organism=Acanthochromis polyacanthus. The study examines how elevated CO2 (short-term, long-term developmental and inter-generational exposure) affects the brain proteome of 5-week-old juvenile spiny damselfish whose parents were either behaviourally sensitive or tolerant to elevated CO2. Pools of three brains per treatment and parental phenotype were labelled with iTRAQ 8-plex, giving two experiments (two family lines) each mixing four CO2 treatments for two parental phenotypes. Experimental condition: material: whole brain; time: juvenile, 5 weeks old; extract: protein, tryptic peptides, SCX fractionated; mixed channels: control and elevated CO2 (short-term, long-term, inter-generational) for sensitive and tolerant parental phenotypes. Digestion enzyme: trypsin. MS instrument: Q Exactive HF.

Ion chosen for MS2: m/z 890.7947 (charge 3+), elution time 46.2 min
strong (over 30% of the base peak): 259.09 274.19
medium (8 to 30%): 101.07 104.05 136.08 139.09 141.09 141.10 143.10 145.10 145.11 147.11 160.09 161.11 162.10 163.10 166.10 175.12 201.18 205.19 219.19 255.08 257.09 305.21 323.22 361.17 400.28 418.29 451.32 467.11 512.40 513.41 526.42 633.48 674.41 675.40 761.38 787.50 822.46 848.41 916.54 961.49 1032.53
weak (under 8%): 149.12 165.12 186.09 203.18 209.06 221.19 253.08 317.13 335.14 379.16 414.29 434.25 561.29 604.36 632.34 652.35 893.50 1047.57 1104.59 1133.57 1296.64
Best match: (+304.21)-LGQAIEMGQAAYTAISEATADVR (high)
Modifications: an iTRAQ 8-plex tag on the N-terminus
Chemical formula: C107[13C]7H188N31[15N]O39S
Mass error: -0.5 ppm
Source protein: Apolipoprotein A-I-1-like (A0A3Q1F658)
Stretches of unproven order: G2-A4, Q9-A11, T19-D21
Peak assignments:
m/z 101.07: Imm-Q
m/z 104.05: Imm-M
m/z 136.08: Imm-Y
m/z 175.12: y1
m/z 274.19: y2
m/z 305.21: intact tag
m/z 317.13: internal MGQ
m/z 418.29: b1
m/z 561.29: y5
m/z 632.34: y6
m/z 674.41: b4
m/z 761.38: y7
m/z 787.50: b5
m/z 848.41: y8
m/z 916.54: b6
m/z 961.49: y9
m/z 1032.53: y10
m/z 1047.57: b7
m/z 1104.59: b8
m/z 1133.57: y11
m/z 1296.64: y12